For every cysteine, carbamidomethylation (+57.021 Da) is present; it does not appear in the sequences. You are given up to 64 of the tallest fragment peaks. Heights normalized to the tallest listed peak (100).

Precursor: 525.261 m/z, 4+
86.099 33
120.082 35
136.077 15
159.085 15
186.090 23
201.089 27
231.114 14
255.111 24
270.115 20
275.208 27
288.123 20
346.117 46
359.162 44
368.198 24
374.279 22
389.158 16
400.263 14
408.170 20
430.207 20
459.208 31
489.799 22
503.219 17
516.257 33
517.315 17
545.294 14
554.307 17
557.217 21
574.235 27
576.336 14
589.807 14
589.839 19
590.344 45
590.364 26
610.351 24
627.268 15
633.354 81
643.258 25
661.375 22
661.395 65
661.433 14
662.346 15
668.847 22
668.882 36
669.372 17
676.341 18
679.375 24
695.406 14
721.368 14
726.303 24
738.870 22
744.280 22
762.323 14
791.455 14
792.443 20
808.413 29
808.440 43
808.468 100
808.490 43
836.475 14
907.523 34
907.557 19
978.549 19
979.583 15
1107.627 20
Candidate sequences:
- ANCIDSTASAEAVFASEVKK | almost certain
Bond coverage: 16 of 19 | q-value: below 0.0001 | From protein: rRNA 2'-O-methyltransferase fibrillarin (FBL, P22087) | Protein positions: 266-285 | Protein's organism: Homo sapiens | Observed mass: 2097.015 Da | Residues whose order the peaks leave open: S6-T7, S16-E17
Ions assigned: 275.208 [y(2)]; 374.279 [y(3)]; 590.344 [y(5)]; 661.395 [y(6)]; 808.468 [y(7)]; 907.523 [y(8)]; 978.549 [y(9)]; 1107.627 [y(10)]; 554.307 [y(10)++]; 589.839 [y(11)++]; 633.354 [y(12)++]; 668.847 [y(13)++]; 676.341 [y(19)+++]; 186.090 [b(2)]; 346.117 [b(3)]; 459.208 [b(4)]; 574.235 [b(5)]; 762.323 [b(7)]; 545.294 [y(10)-H2O++]; 643.258 [b(6)-H2O]; 288.123 [internal SAE]; 359.162 [internal ASAE]; 86.099 [imm L/I]; 120.082 [imm F]

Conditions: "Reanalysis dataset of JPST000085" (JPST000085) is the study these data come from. The sample derives from Homo sapiens. Sample conditions: strain: 585A1 induced pluripotent stem cell line; material: cells. Protease used: trypsin. MS instrument: TripleTOF 5600.